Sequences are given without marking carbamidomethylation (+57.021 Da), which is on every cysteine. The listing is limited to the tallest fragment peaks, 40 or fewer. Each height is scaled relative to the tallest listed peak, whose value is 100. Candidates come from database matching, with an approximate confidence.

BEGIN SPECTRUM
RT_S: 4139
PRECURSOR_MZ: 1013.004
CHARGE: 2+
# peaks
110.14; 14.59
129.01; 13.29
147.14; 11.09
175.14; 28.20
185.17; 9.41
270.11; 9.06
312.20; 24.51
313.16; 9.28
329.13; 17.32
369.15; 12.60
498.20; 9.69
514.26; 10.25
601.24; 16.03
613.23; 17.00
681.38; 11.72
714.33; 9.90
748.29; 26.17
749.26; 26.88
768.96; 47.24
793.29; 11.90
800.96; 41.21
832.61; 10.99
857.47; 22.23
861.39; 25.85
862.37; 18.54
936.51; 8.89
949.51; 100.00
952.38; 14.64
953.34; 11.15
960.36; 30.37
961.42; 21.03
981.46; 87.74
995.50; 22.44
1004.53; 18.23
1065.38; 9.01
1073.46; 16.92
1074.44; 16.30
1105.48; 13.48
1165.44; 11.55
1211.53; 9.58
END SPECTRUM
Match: (+26.02)-LGDGEDTTHLVIFSGQPGR - 0.90
Monoisotopic mass: 2023.9963 Da | Intensity explained: 40% | Bond coverage: 13 of 18 | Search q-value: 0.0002 | Protein: Uncharacterized protein (SPN3US_0226, G5DEW9) | Protein's organism: Salmonella phage | Observed mass: 2023.993 Da | Order not shown by the fragments: L1-D3, T8-H9, G15-Q16, P17-G18
Fragment ions:
imm. H 110.14
y1 175.14
b3 312.20
y3 329.13
b4 369.15
b5 498.20
y5 514.26
y6 601.24
b6 613.23
b7 714.33
y7 748.29
y16²⁺ 857.47
y8 861.39
b9 952.38
b9 iso1 953.34
y9 960.36
y9 iso1 961.42
b10 1065.38
y10 1073.46

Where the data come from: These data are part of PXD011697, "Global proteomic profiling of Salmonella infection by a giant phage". The sample was prepared from Salmonella phage SPN3US. Sample conditions: material: cells; medium: M9CA medium with glucose. Digested with trypsin. The data come from Orbitrap Fusion Lumos. Fragments were measured at unit resolution, so match them within 0.5 m/z.